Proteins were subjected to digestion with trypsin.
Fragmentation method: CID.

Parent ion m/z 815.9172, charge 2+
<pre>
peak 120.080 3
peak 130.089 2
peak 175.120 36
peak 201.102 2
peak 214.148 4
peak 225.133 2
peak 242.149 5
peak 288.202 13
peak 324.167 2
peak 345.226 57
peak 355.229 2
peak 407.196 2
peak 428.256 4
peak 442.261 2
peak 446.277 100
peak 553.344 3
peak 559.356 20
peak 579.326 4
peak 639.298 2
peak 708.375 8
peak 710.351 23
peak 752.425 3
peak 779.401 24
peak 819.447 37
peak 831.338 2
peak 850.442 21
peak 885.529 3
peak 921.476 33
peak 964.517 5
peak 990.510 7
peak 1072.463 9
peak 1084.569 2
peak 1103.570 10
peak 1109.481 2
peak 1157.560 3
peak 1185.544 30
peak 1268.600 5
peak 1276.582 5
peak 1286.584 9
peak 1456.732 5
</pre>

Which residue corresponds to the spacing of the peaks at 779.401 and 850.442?
A difference of 71.041 is observed; it matches alanine (A), residue mass 71.037.

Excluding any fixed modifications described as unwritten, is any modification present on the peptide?
Yes. Modification list: trioxidation on C10.

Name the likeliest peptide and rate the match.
{"LQISHEAAAC(+47.98)ITGLR": 0.90}

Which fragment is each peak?
175.120 (y1); 242.149 (b2); 288.202 (y2); 345.226 (y3); 355.229 (b3); 428.256 (y4-H2O); 442.261 (b4); 446.277 (y4); 559.356 (y5); 579.326 (b5); 708.375 (b6); 710.351 (y6); 779.401 (b7); 850.442 (b8); 921.476 (b9); 1072.463 (b10); 1157.560 (a11); 1185.544 (b11); 1268.600 (b12-H2O); 1276.582 (y12); 1286.584 (b12); 1456.732 (b14)